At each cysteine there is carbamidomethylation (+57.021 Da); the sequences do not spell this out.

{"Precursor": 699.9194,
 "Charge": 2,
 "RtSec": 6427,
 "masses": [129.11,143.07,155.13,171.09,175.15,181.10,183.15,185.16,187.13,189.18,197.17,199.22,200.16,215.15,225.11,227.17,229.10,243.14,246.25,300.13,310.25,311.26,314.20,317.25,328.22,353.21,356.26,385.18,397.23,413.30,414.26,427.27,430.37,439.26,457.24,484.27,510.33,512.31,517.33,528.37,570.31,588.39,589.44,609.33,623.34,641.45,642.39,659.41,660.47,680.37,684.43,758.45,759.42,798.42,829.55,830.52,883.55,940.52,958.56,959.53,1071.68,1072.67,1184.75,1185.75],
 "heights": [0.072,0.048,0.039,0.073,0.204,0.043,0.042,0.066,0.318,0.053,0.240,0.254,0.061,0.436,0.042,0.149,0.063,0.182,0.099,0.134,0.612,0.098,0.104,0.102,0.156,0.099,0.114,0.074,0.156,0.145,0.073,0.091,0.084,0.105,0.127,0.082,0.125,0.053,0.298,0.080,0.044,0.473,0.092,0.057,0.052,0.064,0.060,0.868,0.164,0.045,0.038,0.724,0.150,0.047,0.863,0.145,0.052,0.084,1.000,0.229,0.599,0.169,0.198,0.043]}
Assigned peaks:
175.15	y1 +R
246.25	y2 +A
317.25	y3 +A
430.37	y4 +I
517.33	y5 +S
588.39	y6 +A
659.41	y7 +A
758.45	y8 +V
829.55	y9 +A
958.56	y10 +E
1071.68	y11 +L
1184.75	y12 +I
215.15	b2 +LT
328.22	b3 +I
641.45	b6 +LEA
229.10	y2-NH3
940.52	y10-H2O
197.17	b2-H2O
310.25	b3-H2O
623.34	b6-H2O
187.13	a2
300.13	y3-NH3 or a3
413.30	a4 or y4-NH3
589.44	y6+i
660.47	y7+i
759.42	y8+i
830.52	y9+i
959.53	y10+i
1072.67	y11+i
1185.75	y12+i
Sequence: LTILEAVAASIAAR (0.99)
PTMs: none
Calculated mass: 1397.8242 Da
Share of listed intensity explained: 76%
Cleavages seen: 12 of 13
Source protein: Aldehyde Dehydrogenase (MSMEI_2110, I7FAK0)
Protein's organism: Mycolicibacterium smegmatis
Observed mass: 1397.824 Da

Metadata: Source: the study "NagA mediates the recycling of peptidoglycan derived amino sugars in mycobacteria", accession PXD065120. The sample originates from Mycolicibacterium smegmatis. Conditions of this sample: material: whole cells; medium: Middlebrook 7H9; time: mid-exponential phase (OD600 0.8); genotype: wild type. Digestion of the proteins employed trypsin. Acquired on Orbitrap Fusion. The fragment scans are low resolution (about ±0.5 m/z).